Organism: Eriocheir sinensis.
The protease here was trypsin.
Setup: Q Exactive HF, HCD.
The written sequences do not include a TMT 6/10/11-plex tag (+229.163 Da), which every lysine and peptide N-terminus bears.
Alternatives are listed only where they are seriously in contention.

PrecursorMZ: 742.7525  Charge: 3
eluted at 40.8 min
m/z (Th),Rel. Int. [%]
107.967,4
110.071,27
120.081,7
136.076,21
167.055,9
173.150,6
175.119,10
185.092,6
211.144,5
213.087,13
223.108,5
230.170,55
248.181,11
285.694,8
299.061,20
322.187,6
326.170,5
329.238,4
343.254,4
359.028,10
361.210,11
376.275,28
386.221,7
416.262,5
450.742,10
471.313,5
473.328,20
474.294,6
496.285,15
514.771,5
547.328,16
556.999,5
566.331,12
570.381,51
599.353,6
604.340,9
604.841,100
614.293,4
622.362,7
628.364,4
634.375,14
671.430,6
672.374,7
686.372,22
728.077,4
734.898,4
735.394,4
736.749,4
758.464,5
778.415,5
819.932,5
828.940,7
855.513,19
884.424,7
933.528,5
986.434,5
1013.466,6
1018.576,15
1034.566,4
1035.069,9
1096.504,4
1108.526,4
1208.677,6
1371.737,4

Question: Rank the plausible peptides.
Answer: MIFKDDYPSTPPK
Reliability: 0.99
Close rivals: -

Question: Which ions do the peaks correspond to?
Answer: 120.08 = imm(F) | 136.08 = imm(Y) | 185.09 = internal PS | 230.17 = whole tag | 285.69 = y3++ | 361.21 = b1 | 376.28 = y1 | 473.33 = y2 | 474.29 = b2 | 547.33 = b5++ | 570.38 = y3 | 604.84 = b6++ | 671.43 = y4 | 686.37 = b7++ | 734.90 = b8++ | 735.39 = b8++ isotope | 736.75 = parent-H2O+++ | 758.46 = y5 | 778.42 = b9++ | 819.93 = b10-H2O++ | 828.94 = b10++ | 855.51 = y6 | 933.53 = y12++ | 1018.58 = y7 | 1208.68 = b6 | 1371.74 = b7

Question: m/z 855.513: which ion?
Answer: The peak at m/z 855.513 is the ion y6, which here means the last 6 residues (PSTPPK), charge 1+.

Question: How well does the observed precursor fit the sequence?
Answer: Calculation gives m/z 742.7531, hence an error of -0.8 ppm.

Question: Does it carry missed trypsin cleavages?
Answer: The number of missed sites is 1: after K4.